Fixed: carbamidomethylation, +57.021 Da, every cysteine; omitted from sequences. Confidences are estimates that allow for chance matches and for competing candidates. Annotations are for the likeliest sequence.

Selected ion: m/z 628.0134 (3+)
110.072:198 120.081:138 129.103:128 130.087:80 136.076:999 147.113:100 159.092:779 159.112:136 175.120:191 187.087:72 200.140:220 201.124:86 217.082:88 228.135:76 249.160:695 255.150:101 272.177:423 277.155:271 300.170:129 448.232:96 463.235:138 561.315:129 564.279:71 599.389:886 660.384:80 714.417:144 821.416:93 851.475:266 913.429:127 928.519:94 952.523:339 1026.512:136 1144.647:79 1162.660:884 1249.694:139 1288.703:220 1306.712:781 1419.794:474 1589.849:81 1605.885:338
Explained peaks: y1 175.120 | y5 599.389 | y6 714.417 | y7 851.475 | y8 952.523 | y10 1162.660 | y11 1249.694 | y12 1306.712 | y13 1419.794 | y14 1605.885 | b2 277.155 | b3 463.235 | y10-H2O 1144.647 | y12-H2O 1288.703 | a2 249.160 | internal LW-CO 272.177 | internal LW 300.170 | internal PLTHD 564.279 | Imm-H 110.072 | Imm-Y 136.076 | Imm-W 159.092
ID: YLWIGSPLTHDPLTLR
Posterior probability: 0.99
Modifications: none; Chemical formula: C89H136N22O23; Monoisotopic mass: 1881.0149 Da; Intensity explained: 80%; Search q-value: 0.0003; Protein: Nucleoside-diphosphate kinase (Tb10.6k15.3460, Q38AP0); Order not shown by the fragments: Y1-L2, P7-L8, P12-L15

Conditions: Sample origin: Trypanosoma brucei. Sample details: material: cells; time: bloodstream form. Digestion enzyme: trypsin. MS/MS acquired on Q Exactive. Charge deconvolution was applied to those fragments whose charge was readable.